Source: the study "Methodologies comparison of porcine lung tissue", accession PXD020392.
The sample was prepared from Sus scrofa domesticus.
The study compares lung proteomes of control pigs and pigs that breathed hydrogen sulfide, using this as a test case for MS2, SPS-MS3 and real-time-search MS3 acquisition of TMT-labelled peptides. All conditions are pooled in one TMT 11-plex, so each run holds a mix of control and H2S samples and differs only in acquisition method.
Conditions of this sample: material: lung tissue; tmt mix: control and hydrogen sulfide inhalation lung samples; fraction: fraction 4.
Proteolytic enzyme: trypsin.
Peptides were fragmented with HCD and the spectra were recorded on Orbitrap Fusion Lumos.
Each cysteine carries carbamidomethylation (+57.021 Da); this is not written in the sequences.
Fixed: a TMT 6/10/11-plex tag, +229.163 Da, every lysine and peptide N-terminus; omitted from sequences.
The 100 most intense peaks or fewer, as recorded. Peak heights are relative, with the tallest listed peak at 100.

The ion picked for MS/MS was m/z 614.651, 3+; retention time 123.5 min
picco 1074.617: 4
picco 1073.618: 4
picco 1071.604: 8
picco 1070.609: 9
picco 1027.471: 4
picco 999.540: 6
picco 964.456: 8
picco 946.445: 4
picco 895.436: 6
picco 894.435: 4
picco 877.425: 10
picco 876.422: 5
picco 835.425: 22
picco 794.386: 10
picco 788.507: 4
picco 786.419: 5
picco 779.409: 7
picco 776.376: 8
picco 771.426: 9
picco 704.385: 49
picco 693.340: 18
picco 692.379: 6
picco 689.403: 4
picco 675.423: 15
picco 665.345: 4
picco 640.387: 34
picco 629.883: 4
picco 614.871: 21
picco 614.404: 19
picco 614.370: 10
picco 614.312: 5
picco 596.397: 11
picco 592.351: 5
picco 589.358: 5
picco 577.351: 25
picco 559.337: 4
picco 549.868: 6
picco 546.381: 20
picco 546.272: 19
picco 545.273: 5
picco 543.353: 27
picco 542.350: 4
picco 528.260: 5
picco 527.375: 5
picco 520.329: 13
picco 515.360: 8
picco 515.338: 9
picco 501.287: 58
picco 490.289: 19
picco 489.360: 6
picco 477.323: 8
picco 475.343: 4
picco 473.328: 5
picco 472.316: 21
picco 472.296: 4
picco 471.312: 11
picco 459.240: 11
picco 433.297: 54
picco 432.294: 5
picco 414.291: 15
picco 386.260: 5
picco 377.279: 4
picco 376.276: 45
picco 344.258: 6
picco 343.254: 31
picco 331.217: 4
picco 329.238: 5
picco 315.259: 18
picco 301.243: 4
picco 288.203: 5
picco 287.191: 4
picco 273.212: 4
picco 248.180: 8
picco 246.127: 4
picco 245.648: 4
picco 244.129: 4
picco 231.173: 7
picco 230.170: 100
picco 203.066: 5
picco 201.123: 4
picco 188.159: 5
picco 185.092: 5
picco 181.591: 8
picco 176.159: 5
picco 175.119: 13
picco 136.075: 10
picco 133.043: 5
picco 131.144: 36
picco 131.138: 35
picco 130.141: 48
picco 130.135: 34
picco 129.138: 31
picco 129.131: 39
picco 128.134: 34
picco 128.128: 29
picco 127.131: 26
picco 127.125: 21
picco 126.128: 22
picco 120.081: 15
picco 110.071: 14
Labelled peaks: 126.13 -> reporter ion; 127.13 -> reporter ion; 127.13 -> reporter ion; 128.13 -> reporter ion; 128.13 -> reporter ion; 129.13 -> reporter ion; 129.14 -> reporter ion; 130.14 -> reporter ion; 130.14 -> reporter ion; 131.14 -> reporter ion; 131.14 -> reporter ion; 230.17 -> whole tag; 231.17 -> whole tag iso1; 315.26 -> a(1); 343.25 -> b(1); 344.26 -> b(1) iso1; 376.28 -> y(1); 377.28 -> y(1) iso1; 433.30 -> y(2); 490.29 -> b(2); 520.33 -> y(3); 559.34 -> y(4)-H2O; 577.35 -> y(4); 589.36 -> b(3); 640.39 -> b(4)-CH4SO; 692.38 -> y(5); 704.39 -> b(4); 771.43 -> b(5)-CH4SO; 779.41 -> y(6); 835.43 -> b(5); 876.42 -> y(7)-H2O; 894.44 -> y(7); 999.54 -> b(7)-CH4SO
Best candidate: IM(+15.99)VDMLDSDGSGK (high, 99%)
Elemental formula: C71[13C]8H134N16[15N]2O27S2
Share of listed intensity explained: 58%
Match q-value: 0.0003
Neutral mass: 1840.931 Da
Further peaks fit a co-eluting peptide: NDSFTTCIELGK [z=3] - 459.24 -> b(2); 546.27 -> b(3); 546.38 -> y(3); 675.42 -> y(4); 693.34 -> b(4); 788.51 -> y(5); 794.39 -> b(5); 895.44 -> b(6)